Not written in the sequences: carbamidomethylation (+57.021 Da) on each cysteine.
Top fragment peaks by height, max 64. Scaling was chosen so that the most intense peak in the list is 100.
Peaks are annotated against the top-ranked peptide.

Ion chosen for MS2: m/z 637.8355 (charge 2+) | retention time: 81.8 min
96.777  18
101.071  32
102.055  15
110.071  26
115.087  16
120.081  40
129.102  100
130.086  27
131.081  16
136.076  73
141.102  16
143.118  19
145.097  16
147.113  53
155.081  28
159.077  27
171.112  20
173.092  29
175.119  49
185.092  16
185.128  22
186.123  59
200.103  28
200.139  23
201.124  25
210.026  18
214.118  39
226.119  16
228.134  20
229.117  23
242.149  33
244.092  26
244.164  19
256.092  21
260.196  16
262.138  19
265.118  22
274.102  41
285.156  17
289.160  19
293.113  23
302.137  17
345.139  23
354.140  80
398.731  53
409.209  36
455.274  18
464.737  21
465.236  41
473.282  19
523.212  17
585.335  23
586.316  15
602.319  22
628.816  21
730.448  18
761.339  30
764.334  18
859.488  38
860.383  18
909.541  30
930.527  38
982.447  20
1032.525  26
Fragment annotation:
147.113,y1 +K
260.196,y2 +L
730.448,y6
859.488,y7 +E
930.527,y8 +A
602.319,y11(2+) +SDA
159.077,b2 +AS
274.102,b3 +D
345.139,b4 +A
129.102,y1-H2O
130.086,y1-NH3
256.092,b3-H2O
131.081,a2
628.816,precursor-H2O(2+)
102.055,imm E
Proposed sequence: ASDAAEEVNKLK (prob. 0.99)
Formula: C53H91N15O21; Calculated mass: 1273.6514 Da; Error: +4.0 ppm; Explained intensity: 26%; Bonds covered: 8 of 11; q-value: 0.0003; Precursor neutral mass: 1273.656 Da; Termini: one end was not made by the enzyme; Residues the ladder does not order: E7-K10

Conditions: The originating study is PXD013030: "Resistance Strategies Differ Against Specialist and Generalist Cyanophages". Sample details: organism: Synechococcus; treatment: cyanophage infection. The peptides result from digestion with trypsin. Acquisition details: instrument Q Exactive, fragmentation HCD.